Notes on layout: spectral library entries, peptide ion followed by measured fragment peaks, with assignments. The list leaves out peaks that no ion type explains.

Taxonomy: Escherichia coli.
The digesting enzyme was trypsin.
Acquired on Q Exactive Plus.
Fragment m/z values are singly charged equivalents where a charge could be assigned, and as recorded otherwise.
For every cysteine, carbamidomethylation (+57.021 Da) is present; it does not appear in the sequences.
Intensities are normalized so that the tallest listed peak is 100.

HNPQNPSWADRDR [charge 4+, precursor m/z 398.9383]
• 110.0717 → 12 = immonium H
• 157.0971 → 4 = int. PS-CO
• 159.0917 → 4 = immonium W
• 175.1191 → 13 = y1
• 185.0923 → 1 = int. PS
• 223.6273 → 5 = y3^2
• 224.1131 → 1 = a2
• 226.1185 → 3 = int. PQ
• 235.0828 → 6 = b2-NH3
• 239.1141 → 1 = b4^2
• 252.1093 → 55 = b2
• 287.6222 → 1 = b5-NH3^2
• 290.1467 → 1 = y2
• 331.1534 → 1 = b3-H2O
• 340.1610 → 3 = int. NPQ
• 444.2089 → 1 = y7-H2O^2
• 477.2205 → 11 = b4
• 492.7362 → 8 = y8-H2O^2
• 493.2309 → 6 = y8-NH3^2
• 544.2493 → 1 = y4-NH3
• 591.2668 → 2 = b5
• 615.2856 → 2 = y5-NH3
• 632.3124 → 4 = y5
• 801.3663 → 1 = y6-NH3
• 818.3912 → 21 = y6
• 888.3927 → 3 = y7-NH3
• 905.4229 → 32 = y7
• 1002.4766 → 100 = y8
• 1099.4939 → 5 = y9-NH3
• 1116.5188 → 11 = y9
Assignment confidence: confident, 99%